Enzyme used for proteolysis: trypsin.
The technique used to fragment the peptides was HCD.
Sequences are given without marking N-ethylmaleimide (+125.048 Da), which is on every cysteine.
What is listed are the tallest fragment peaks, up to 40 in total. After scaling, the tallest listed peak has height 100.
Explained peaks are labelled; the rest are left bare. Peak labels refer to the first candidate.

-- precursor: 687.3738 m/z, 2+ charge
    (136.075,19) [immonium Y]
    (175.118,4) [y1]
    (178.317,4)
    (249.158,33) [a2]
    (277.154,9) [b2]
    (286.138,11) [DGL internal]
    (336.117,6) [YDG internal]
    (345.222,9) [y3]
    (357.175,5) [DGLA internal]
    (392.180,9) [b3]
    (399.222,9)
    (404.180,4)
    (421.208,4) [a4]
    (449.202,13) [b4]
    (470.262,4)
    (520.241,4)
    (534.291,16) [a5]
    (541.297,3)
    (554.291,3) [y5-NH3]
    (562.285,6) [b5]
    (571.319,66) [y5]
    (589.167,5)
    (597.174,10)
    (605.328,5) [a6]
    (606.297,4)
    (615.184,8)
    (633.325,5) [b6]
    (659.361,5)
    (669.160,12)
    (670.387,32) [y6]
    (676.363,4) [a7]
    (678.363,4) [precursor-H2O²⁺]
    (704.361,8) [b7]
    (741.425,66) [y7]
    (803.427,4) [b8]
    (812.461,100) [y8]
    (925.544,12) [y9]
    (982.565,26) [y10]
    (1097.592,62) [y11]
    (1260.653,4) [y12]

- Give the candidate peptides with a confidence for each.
  LYDGLAAVPEGLR
Confidence in the match: confident
Not ruled out: none